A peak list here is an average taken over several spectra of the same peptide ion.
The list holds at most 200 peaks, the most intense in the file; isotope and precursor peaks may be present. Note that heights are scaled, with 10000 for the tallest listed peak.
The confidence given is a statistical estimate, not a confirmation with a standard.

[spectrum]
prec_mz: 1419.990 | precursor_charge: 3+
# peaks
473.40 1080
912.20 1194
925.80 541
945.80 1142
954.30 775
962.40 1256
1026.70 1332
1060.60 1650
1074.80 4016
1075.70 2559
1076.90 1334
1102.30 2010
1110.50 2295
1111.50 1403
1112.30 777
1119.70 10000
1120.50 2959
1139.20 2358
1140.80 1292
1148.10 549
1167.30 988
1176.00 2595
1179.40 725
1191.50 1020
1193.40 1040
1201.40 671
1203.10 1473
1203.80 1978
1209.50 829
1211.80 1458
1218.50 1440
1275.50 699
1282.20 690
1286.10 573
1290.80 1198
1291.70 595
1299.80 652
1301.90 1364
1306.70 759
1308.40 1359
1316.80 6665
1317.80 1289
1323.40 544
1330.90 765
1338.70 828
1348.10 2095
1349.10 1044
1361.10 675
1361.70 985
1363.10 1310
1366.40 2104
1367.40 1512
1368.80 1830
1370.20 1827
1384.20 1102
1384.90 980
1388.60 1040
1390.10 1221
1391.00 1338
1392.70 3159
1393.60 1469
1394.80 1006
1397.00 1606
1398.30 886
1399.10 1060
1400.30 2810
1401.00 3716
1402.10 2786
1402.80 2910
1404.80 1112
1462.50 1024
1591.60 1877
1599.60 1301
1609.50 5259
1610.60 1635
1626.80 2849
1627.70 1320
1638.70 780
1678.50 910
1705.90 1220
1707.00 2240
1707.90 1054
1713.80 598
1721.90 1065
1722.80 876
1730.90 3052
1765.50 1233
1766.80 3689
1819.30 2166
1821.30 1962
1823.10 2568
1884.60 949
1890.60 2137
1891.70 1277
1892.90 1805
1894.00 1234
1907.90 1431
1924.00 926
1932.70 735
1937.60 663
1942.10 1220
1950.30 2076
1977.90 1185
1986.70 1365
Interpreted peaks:
473.40 y4
1060.60 y9
1191.50 y10 +M
1392.70 y12 +SN
912.20 y17++
1924.00 y18 +T
1026.70 y19++ +Q
1119.70 y20++ +W
1176.00 y21++ +I
1211.80 y22++ +A
1316.80 y24++ +PL
1390.10 y25++ +F
1638.70 y29++
1730.90 y31++ +GQ
1766.80 y32++ +A
1626.80 b15
1907.90 b18 +PLA
1290.80 b24++
1950.30 b36++
1705.90 b16-H2O
1884.60 b35-H2O++
1218.50 b22++ or b12-NH3
1823.10 y33++ or y17
1393.60 y12 13C
1627.70 b15 13C
Best hit: QAADEVLAGQHDDEFPLAIWQTGSGTQSNMNMNEVLANR 98%
Formula: C179H277N53O64S2
Explained intensity: 33%
Protein: Fumarate hydratase class II (fumC, P05042)
Residues: 75-113
Protein's organism: Escherichia coli
Order not shown by the fragments: Q1-L7, G9-Q10, H11-E14, P16-L17, G23-S24, G25-Q27, S28-N29, N31-V35, A37-R39

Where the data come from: Taxonomy: Escherichia coli. Fragmentation technique: CID. Expect fragment mass errors of up to 0.5 m/z.